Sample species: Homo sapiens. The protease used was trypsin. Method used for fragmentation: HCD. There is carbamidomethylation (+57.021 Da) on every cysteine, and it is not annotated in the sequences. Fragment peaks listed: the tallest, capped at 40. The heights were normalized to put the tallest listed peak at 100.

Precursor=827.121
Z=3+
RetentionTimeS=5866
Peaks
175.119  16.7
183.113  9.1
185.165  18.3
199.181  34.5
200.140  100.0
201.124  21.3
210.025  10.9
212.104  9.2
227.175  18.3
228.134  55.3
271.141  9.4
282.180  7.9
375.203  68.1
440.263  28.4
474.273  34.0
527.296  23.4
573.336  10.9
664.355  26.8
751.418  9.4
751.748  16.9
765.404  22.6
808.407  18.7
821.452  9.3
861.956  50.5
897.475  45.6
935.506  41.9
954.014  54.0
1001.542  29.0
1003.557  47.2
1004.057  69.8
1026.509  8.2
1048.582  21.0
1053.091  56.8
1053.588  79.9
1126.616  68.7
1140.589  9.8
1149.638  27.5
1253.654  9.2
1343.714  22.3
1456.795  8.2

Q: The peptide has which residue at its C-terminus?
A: Residue: arginine (R).

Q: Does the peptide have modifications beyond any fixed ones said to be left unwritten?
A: No modification to report.

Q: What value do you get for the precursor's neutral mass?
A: 2478.341 Da [(m/z − 1.00728) × 3].

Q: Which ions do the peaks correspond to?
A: 175.119 is y(1) +R, 440.263 is y(4) +PAP, 527.296 is y(5) +S, 664.355 is y(6) +H, 765.404 is y(7) +T, 935.506 is y(9) +GL, 1048.582 is y(10) +L, 1149.638 is y(11) +T, 1343.714 is y(13) +GH, 1456.795 is y(14) +I, 861.956 is y(16)^2 +HE, 897.475 is y(17)^2 +A, 954.014 is y(18)^2 +L, 1003.557 is y(19)^2 +V, 1053.091 is y(20)^2 +V, 1126.616 is y(21)^2 +F, 751.418 is y(21)^3, 228.134 is b(2) +NL, 375.203 is b(3) +F, 474.273 is b(4) +V, 573.336 is b(5) +V, 200.140 is a(2), 821.452 is precursor-NH3^3, 751.748 is y(21)^3 iso1, 1004.057 is y(19)^2 iso1, 1053.588 is y(20)^2 iso1

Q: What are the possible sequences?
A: NLFVVLAHEIGHTLGLTHSPAPR
Conf.: 0.99